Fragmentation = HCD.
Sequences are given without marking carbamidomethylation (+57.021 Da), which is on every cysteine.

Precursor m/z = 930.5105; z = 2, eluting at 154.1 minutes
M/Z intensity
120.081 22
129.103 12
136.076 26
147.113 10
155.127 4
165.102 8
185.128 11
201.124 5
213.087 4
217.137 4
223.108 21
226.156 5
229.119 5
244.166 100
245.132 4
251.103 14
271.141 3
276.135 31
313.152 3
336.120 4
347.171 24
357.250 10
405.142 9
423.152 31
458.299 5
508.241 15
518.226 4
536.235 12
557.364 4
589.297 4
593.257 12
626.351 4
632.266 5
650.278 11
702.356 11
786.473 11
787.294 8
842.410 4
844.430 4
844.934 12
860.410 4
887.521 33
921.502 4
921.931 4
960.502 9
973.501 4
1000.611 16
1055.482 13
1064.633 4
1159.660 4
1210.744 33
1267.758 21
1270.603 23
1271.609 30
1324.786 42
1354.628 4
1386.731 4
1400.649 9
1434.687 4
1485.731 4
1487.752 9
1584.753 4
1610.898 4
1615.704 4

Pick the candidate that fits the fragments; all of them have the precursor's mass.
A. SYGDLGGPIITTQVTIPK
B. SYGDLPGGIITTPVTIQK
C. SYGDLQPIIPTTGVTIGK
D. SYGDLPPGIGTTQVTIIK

A, i.e. SYGDLGGPIITTQVTIPK. b and y ions that find a matching peak: 18 for A, 10 for B, 5 for C and 6 for D.

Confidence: 99%
Explained peaks: y1 (147.113); y2 (244.166); y3 (357.250); y4 (458.299); y5 (557.364); y7 (786.473); y8 (887.521); y9 (1000.611); y11 (1210.744); y12 (1267.758); y13 (1324.786); b2 (251.103); b4 (423.152); b5 (536.235); b6 (593.257); b7 (650.278); b9 (860.410); b10 (973.501); y1-H2O (129.103); y2-H2O (226.156); b4-H2O (405.142); b5-H2O (518.226); b7-H2O (632.266); b9-H2O (842.410); a2 (223.108); a5 (508.241); p-H2O++ (921.502); int. VT (201.124); int. DL (229.119); int. YGD (336.120); immonium Y (136.076)